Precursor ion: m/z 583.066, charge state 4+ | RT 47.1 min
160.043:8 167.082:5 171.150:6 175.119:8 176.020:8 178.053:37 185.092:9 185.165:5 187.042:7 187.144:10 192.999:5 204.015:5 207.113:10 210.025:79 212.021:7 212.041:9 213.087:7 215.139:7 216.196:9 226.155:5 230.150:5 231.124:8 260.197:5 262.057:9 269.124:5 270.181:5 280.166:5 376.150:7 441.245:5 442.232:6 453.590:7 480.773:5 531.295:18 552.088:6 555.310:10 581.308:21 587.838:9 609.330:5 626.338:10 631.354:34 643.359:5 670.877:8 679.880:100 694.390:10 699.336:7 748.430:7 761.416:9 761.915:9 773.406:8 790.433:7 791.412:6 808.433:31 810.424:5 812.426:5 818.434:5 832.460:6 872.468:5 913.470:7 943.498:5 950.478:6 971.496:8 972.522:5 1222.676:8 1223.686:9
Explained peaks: 175.119 y1 +R | 643.359 y5 | 790.433 y6 +F | 480.773 y8^2 +AV | 531.295 y9^2 +T | 587.838 y10^2 +I | 631.354 y11^2 +S | 679.880 y12^2 +P | 453.590 y12^3 | 761.416 y13^2 +Y | 818.434 y14^2 +N | 226.155 b2 +KP | 581.308 b6 | 694.390 b7 +L | 808.433 b8 +N | 971.496 b9 +Y | 626.338 y5-NH3 | 773.406 y6-NH3 | 872.468 y7-NH3 | 670.877 y12-H2O^2 | 791.412 b8-NH3 | 943.498 a9 | 167.082 int(PS-H2O) | 185.092 int(PS) | 187.144 int(IT-CO) | 215.139 int(IT) | 269.124 int(PGN) | 761.915 y13^2 13C
Peptide candidates:
  KPSPGNLNYPSITAVFPTNRR (near certain, 99%)
Modified residues: none | Elemental formula: C104H165N31O30 | Calculated monoisotopic mass: 2328.2339 Da | Bonds covered: 12 of 20 | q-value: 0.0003 | Protein's organism: Arabidopsis thaliana | Measured neutral mass: 2328.235 Da | Order taken from the database: K1-P2, S3-N6, A14-V15, P17-R20

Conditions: Taxonomy: Arabidopsis thaliana. Experimental condition: strain: Col-0; material: seedlings; time: 2 weeks old. Protein digestion was performed with trypsin. How were the spectra acquired? On Q Exactive, using HCD.